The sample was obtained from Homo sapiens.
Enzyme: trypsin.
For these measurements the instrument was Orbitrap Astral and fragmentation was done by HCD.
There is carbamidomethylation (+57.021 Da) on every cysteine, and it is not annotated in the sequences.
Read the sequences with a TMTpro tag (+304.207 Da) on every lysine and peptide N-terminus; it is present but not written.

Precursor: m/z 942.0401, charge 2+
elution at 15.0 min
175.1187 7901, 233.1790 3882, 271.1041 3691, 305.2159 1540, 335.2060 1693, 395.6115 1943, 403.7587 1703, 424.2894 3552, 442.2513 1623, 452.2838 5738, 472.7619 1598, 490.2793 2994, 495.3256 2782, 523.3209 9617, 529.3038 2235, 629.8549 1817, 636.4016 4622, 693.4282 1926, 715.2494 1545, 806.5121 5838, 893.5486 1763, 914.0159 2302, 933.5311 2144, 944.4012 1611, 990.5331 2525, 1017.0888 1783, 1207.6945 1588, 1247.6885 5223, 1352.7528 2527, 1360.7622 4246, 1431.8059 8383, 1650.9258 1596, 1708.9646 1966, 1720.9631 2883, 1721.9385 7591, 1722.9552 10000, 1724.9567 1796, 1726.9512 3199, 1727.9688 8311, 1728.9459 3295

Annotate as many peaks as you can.
175.1187 -> y1; 490.2793 -> y4; 933.5311 -> y9; 990.5331 -> y10; 1247.6885 -> y13; 1360.7622 -> y14; 1431.8059 -> y15; 452.2838 -> b1; 523.3209 -> b2; 636.4016 -> b3; 693.4282 -> b4; 806.5121 -> b5; 893.5486 -> b6; 1207.6945 -> b10; 1708.9646 -> b15; 424.2894 -> a1; 495.3256 -> a2; 305.2159 -> whole tag

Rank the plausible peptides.
FALGLSGGSLVSMLAR
Est. probability: 0.99

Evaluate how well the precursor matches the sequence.
The calculated m/z is 942.0408, so the error is -0.8 ppm.

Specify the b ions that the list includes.
b1, b2, b3, b4, b5, b6, b10 and b15.